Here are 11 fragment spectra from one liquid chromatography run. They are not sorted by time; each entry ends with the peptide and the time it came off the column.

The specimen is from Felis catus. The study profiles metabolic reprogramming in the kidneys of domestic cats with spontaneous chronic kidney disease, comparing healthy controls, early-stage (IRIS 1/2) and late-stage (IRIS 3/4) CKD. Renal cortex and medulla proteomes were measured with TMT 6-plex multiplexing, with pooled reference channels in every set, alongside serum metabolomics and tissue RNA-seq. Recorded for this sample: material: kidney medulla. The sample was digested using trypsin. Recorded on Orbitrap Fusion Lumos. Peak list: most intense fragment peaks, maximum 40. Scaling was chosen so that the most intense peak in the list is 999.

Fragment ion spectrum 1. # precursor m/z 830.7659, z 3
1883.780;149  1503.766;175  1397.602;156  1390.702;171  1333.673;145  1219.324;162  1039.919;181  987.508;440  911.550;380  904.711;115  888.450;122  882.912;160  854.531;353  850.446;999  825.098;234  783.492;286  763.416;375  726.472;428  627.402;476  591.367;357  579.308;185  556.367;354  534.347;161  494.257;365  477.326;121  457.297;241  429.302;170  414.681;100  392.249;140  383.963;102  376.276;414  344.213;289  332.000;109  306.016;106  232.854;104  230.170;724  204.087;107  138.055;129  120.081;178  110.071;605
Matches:
1) [+229.1629]-NIVAVGAGFC[+57.0215]DGLHSGDNTK[+229.1629] 99%
Fragment ions:
mz,ion
110.071,imm. H
120.081,imm. F
230.170,tag ion
344.213,b1+
376.276,y1+
429.302,a2+
457.297,b2+
477.326,y2+
494.257,y7++
556.367,b3+
579.308,y9++
591.367,y3+
627.402,b4+
726.472,b5+
763.416,y5+
783.492,b6+
825.098,prec-NH3+++
850.446,y6+
854.531,b7+
882.912,y15++
911.550,b8+
987.508,y7+
1333.673,b11+
1390.702,b12+
Retention time: 95.2 min

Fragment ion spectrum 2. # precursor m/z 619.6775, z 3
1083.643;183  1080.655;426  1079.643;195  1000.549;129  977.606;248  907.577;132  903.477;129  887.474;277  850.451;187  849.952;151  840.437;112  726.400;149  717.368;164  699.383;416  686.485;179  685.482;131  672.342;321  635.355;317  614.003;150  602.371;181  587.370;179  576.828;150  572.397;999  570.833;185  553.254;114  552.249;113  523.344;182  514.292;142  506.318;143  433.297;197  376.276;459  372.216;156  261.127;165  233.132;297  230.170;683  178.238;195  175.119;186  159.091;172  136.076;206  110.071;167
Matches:
1) [+229.1629]-VREENLGLEQVWR 99%
Fragment ions:
mz,ion
159.091,imm. W
175.119,y1+
230.170,tag ion
372.216,b4++
514.292,b7++
570.833,b8++
614.003,prec-NH3+++
635.355,b9++
699.383,b10++
717.368,y5+
726.400,b4-NH3+
840.437,b5-NH3+
887.474,y7+
1000.549,y8+
Retention time: 83.1 min

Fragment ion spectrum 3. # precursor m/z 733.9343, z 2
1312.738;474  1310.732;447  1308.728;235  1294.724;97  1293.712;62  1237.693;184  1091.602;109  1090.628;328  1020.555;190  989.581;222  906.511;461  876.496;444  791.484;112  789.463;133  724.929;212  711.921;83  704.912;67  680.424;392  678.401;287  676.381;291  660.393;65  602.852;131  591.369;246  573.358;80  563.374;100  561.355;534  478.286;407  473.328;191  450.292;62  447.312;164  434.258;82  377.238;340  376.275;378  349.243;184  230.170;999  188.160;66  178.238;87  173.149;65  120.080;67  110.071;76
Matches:
1) [+229.1629]-FTISIDNAK[+229.1629] 99%
Fragment ions:
mz,ion
120.080,imm. F
230.170,tag ion
349.243,a1+
376.275,y1+
377.238,b1+
447.312,y2+
450.292,a2+
478.286,b2+
561.355,y3+
563.374,a3+
573.358,b3-H2O+
591.369,b3+
660.393,b4-H2O+
676.381,y4+
678.401,b4+
724.929,prec-H2O++
789.463,y5+
791.484,b5+
876.496,y6+
906.511,b6+
989.581,y7+
1020.555,b7+
1090.628,y8+
Retention time: 106.8 min

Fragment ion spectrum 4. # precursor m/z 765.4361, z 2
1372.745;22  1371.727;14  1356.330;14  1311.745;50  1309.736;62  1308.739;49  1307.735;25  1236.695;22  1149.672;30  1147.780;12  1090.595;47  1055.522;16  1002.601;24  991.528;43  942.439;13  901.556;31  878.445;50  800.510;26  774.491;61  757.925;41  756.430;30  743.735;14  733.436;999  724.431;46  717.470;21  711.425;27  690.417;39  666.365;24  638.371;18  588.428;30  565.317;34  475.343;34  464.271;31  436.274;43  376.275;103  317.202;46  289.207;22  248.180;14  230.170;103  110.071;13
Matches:
1) [+229.1629]-SFTTM[+15.9949]ELVK[+229.1629] 99%
Fragment ions:
mz,ion
230.170,tag ion
289.207,a1+
317.202,b1+
376.275,y1+
436.274,a2+
464.271,b2+
475.343,y2+
565.317,b3+
588.428,y3+
638.371,a4+
666.365,b4+
717.470,y4+
733.436,prec-CH4SO++
756.430,prec-H2O++
800.510,y5-CH4SO+
878.445,b6-CH4SO+
901.556,y6-CH4SO+
942.439,b6+
991.528,b7-CH4SO+
1002.601,y7-CH4SO+
1055.522,b7+
1090.595,b8-CH4SO+
1149.672,y8-CH4SO+
Retention time: 89.8 min

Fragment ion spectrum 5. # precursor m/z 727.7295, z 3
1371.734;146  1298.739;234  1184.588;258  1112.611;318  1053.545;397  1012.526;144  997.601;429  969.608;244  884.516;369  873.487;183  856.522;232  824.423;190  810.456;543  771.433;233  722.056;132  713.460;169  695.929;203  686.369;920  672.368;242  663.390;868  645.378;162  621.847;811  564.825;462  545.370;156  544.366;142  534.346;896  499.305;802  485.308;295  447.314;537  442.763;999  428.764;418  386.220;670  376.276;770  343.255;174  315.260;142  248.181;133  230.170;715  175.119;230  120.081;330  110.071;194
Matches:
1) [+229.1629]-RGEAQLLMNEFESAK[+229.1629] 99%
Fragment ions:
mz,ion
120.081,imm. F
230.170,tag ion
376.276,y1+
386.220,b5++
442.763,b6++
447.314,y2+
499.305,b7++
534.346,y3+
564.825,b8++
621.847,b9++
645.378,y4-H2O+
663.390,y4+
686.369,b10++
722.056,prec-NH3+++
771.433,b5+
810.456,y5+
824.423,b12++
856.522,a6+
884.516,b6+
969.608,a7+
997.601,b7+
1053.545,y7+
1184.588,y8+
1371.734,b10+
Retention time: 116.4 min

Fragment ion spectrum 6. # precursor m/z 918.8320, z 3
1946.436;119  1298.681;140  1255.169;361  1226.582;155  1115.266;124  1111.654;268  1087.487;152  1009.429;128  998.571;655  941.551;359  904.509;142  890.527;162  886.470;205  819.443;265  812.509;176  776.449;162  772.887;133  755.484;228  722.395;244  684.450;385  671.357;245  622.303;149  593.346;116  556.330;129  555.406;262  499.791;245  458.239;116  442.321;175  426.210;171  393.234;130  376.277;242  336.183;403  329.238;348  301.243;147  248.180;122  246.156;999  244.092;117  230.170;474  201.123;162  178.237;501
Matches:
1) [+229.1629]-VLLEAGEGLVTVTPTTGTDGRPDAR 99%
Fragment ions:
mz,ion
201.123,internal VT
230.170,tag ion
244.092,internal GEG
246.156,y2+
301.243,a1+
329.238,b1+
336.183,y6++
426.210,internal DGRP
442.321,b2+
458.239,y4+
555.406,b3+
622.303,y12++
671.357,y6+
684.450,b4+
755.484,b5+
772.887,y15++
812.509,b6+
941.551,b7+
998.571,b8+
1111.654,b9+
1226.582,y12-NH3+
1255.169,b23++
Retention time: 125.5 min

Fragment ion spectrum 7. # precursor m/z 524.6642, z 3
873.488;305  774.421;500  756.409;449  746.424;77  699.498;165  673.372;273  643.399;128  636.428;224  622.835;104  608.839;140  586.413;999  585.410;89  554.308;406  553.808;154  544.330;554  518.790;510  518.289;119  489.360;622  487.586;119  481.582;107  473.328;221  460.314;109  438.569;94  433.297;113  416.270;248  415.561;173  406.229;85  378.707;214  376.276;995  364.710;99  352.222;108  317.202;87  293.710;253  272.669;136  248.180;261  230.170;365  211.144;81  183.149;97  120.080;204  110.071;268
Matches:
1) [+229.1629]-SVQETVLPIK[+229.1629] 99%
Fragment ions:
mz,ion
183.149,internal LP-CO
211.144,internal LP
230.170,tag ion
293.710,y3++
317.202,b1+
376.276,y1+
416.270,b2+
489.360,y2+
544.330,b3+
586.413,y3+
673.372,b4+
699.498,y4+
746.424,a5+
756.409,b5-H2O+
774.421,b5+
873.488,b6+
Retention time: 95.5 min

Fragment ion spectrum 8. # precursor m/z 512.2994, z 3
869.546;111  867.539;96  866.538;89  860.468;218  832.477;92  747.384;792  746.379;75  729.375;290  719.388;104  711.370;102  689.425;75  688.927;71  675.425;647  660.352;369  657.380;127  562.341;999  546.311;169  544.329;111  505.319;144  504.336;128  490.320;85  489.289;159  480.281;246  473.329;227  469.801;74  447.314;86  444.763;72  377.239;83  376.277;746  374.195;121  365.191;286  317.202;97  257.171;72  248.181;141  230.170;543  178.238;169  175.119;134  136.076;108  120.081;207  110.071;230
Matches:
1) [+229.1629]-SATGNSILGEK[+229.1629] 99%
Fragment ions:
mz,ion
230.170,tag ion
317.202,b1+
376.277,y1+
489.289,b3+
505.319,y2+
544.329,y3-H2O+
546.311,b4+
562.341,y3+
660.352,b5+
675.425,y4+
719.388,a6+
729.375,b6-H2O+
747.384,b6+
832.477,a7+
860.468,b7+
Retention time: 44.2 min

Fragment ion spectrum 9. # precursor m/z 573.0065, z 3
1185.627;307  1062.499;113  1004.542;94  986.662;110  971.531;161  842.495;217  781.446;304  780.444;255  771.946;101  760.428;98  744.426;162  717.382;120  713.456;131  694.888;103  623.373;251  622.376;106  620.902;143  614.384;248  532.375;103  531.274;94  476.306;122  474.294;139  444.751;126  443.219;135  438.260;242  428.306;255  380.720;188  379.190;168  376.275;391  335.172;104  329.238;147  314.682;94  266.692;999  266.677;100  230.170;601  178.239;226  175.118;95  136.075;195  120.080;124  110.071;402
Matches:
1) [+229.1629]-VVWVEEVDK[+229.1629]R 99%
Fragment ions:
mz,ion
175.118,y1+
230.170,tag ion
266.692,y2++
329.238,b1+
428.306,b2+
438.260,y5++
532.375,y2+
614.384,b3+
694.888,y9++
713.456,b4+
771.946,b9++
842.495,b5+
971.531,b6+
1185.627,b8+
Retention time: 83.3 min

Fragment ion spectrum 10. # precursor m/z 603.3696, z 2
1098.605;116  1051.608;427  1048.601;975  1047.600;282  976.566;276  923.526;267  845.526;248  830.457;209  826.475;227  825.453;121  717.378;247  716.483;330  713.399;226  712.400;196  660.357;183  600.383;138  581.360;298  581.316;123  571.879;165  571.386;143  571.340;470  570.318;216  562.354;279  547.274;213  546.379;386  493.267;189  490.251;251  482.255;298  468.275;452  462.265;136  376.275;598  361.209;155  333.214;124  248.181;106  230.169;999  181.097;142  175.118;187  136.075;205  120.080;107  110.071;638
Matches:
1) [+229.1629]-MEGIGLK[+229.1629] 99%
Fragment ions:
mz,ion
230.169,tag ion
333.214,a1+
361.209,b1+
376.275,y1+
490.251,b2+
546.379,y3+
547.274,b3+
660.357,b4+
716.483,y5+
717.378,b5+
830.457,b6+
845.526,y6+
Retention time: 74.0 min

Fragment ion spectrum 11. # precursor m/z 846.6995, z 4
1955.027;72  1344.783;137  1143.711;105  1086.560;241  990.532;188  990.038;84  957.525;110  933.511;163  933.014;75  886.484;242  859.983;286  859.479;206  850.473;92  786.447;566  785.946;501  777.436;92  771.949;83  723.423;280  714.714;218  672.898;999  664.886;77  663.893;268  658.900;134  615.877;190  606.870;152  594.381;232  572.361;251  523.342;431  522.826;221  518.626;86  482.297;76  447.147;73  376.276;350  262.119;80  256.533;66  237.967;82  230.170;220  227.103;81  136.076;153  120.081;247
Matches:
1) [+229.1629]-K[+229.1629]DITGAVSNPEFFNYGVEAYEAFK[+229.1629] 99%
Fragment ions:
mz,ion
120.081,imm. F
136.076,imm. Y
227.103,internal PE
230.170,tag ion
262.119,internal FN
376.276,y1+
522.826,b6++
523.342,y2+
572.361,b7++
594.381,y3+
606.870,b8-H2O++
615.877,b8++
663.893,b9-H2O++
672.898,b9++
723.423,y4+
777.436,b11-NH3++
785.946,b11++
786.447,b11++ M+1
850.473,b12-H2O++
859.479,b12++
859.983,b12++ M+1
886.484,y5+
933.014,b13++
933.511,b13++ M+1
957.525,y6+
990.038,b14++
990.532,b14++ M+1
1086.560,y7+
1143.711,b7+
1344.783,b9+
Retention time: 148.3 min